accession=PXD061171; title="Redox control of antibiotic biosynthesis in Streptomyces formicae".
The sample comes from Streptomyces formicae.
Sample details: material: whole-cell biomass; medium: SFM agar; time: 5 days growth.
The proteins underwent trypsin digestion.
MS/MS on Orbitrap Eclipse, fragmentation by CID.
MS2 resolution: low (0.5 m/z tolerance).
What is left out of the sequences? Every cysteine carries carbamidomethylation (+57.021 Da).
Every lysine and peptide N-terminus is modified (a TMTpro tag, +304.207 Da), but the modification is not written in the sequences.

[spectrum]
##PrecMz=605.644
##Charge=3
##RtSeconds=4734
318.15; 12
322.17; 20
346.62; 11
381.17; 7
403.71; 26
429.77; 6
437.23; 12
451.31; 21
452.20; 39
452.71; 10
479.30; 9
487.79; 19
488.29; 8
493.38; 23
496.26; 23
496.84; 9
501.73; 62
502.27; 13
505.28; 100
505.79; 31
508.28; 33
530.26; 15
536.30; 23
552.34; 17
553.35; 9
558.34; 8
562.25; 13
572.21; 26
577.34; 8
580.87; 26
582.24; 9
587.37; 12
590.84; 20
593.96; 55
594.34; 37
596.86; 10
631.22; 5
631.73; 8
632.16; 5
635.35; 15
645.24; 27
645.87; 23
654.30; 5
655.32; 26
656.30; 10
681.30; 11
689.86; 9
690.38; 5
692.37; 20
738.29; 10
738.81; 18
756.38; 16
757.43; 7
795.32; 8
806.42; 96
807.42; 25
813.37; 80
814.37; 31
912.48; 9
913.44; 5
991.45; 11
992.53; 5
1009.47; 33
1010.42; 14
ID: ACVGNPVGTFADFR, very high
Molecular formula: C74[13C]7H124N20[15N]2O23S
Calculated monoisotopic mass: 1813.9106 Da
Backbone bonds with an ion: 11 of 13
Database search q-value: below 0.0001
Precursor neutral mass: 1813.910 Da
Matched peaks: 322.17 is y2, 437.23 is y3, 508.28 is y4, 655.32 is y5, 756.38 is y6, 813.37 is y7, 912.48 is y8, 1009.47 is y9, 505.28 is y9++, 562.25 is y10++, 590.84 is y11++, 536.30 is b2, 635.35 is b3, 692.37 is b4, 806.42 is b5, 452.20 is b6++, 501.73 is b7++, 530.26 is b8++, 580.87 is b9++, 654.30 is b10++, 689.86 is b11++, 795.32 is y7-H2O, 631.22 is y12-H2O++, 656.30 is y5 isotope, 757.43 is y6 isotope, 807.42 is b5 isotope, 814.37 is y7 isotope, 913.44 is y8 isotope, 1010.42 is y9 isotope